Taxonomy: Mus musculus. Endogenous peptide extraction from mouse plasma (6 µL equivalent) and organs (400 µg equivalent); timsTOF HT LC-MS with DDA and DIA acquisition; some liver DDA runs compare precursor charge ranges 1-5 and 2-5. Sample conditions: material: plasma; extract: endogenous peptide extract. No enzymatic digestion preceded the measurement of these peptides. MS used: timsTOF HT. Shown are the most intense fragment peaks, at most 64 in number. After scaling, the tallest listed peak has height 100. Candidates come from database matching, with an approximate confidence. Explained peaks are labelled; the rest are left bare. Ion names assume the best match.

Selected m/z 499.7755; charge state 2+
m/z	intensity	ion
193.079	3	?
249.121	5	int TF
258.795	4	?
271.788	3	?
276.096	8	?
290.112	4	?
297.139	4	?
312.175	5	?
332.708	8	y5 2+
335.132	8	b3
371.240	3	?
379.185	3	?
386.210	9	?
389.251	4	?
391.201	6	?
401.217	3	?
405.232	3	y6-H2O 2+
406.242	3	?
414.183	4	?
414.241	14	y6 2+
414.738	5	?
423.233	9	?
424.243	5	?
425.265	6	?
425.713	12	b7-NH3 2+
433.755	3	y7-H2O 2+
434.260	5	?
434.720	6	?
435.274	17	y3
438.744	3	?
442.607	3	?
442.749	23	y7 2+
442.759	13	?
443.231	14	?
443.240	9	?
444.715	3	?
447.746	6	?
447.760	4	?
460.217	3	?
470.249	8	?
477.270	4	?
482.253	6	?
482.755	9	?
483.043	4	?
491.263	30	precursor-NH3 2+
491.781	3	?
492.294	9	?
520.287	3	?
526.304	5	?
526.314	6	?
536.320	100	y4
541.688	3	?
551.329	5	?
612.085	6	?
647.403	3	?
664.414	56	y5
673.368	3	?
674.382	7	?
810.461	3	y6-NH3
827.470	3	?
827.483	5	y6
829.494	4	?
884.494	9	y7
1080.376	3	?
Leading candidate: NGYKTFRL (prob. 99%)
Chemical formula: C46H71N13O12 | Theoretical neutral mass: 997.5345 Da | Error: +1.9 ppm | Share of listed intensity explained: 54% | Precursor neutral mass: 997.536 Da | Order not fixed by the main ion series: F6-L8